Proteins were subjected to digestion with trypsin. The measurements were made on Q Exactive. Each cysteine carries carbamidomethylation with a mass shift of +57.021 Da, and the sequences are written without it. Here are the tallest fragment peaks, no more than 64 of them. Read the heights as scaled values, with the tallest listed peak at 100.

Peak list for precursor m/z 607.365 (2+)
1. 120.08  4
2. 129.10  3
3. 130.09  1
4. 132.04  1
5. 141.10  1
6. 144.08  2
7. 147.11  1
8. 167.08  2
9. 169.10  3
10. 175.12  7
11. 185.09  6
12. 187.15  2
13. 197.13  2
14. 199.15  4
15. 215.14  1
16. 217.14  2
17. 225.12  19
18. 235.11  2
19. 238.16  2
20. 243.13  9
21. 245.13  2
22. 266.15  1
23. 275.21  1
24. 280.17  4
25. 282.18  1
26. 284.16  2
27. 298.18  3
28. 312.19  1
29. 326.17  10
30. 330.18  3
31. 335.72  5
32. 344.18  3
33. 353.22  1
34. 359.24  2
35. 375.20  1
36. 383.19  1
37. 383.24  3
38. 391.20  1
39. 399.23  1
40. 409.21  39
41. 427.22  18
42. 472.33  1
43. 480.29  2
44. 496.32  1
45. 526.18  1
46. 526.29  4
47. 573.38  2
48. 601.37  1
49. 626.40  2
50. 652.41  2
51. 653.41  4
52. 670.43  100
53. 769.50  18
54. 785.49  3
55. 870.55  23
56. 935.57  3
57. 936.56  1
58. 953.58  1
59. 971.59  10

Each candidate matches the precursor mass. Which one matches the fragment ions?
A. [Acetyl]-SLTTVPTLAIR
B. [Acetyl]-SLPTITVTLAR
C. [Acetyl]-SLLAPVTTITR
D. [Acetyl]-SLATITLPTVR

The answer is A. Matched b and y ions: 11 for A, 4 for B, 3 for C and 3 for D.

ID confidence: very high, 99%
Fragment matches: y1 +R 175.12; y3 +AI 359.24; y4 +L 472.33; y5 +T 573.38; y6 +P 670.43; y6 2+ 335.72; y7 +V 769.50; y8 +T 870.55; y9 +T 971.59; b2 +[Acetyl]-SL 243.13; b3 +T 344.18; y6-H2O 652.41; y6-NH3 653.41; y9-H2O 953.58; b2-H2O 225.12; b3-H2O 326.17; b4-H2O 427.22; b5-H2O 526.29; a2 215.14; internal VP 197.13; internal TVP-H2O 280.17; internal TVP 298.18; internal PTL 312.19; internal TTVP 399.23; internal PTLAI 496.32